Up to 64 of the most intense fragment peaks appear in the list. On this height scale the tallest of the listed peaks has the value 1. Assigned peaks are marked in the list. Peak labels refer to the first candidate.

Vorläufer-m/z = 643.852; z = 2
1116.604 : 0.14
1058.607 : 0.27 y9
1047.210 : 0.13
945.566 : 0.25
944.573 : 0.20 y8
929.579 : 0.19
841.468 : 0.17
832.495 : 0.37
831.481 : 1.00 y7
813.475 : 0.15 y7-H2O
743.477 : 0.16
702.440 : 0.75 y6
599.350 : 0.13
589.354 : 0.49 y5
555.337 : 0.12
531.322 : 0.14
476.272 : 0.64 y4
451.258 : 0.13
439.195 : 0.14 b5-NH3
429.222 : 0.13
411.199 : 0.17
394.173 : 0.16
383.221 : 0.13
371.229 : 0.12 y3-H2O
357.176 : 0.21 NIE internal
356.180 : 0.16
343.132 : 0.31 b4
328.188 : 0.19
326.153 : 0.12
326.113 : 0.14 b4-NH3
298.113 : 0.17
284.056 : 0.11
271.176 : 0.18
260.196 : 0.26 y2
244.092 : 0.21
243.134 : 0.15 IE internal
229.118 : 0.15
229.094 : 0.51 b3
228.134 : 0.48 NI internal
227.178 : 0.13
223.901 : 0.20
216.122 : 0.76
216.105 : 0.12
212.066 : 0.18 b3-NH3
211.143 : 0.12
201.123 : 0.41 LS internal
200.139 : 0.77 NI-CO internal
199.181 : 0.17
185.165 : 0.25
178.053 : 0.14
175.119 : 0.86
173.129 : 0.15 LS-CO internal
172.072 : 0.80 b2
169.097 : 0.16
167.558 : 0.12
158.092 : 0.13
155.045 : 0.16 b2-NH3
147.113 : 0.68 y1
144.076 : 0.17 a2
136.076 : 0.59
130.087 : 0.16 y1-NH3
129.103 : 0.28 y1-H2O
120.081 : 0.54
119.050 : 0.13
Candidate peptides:
1. NGGNIEILSELK, probability 99%
Chemical formula: C55H95N15O20
Calculated mass: 1285.6878 Da
Intensity explained: 54%
Bonds covered: 9 of 11
Protein match: NADH-ubiquinone oxidoreductase chain 2 (nad2, O21048)
Protein positions: 356-367
Observed mass: 1285.689 Da

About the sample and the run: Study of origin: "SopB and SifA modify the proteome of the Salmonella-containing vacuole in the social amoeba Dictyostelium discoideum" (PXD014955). The study's record names Dictyostelium discoideum and Salmonella enterica subsp. enterica serovar Typhimurium str. 14028S. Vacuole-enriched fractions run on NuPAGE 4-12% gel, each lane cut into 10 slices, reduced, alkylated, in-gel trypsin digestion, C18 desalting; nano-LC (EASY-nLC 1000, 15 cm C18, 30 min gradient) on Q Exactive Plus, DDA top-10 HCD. Recorded for this sample: fraction: gel slice 1. Digestion enzyme: trypsin. The technique used to fragment the peptides was HCD.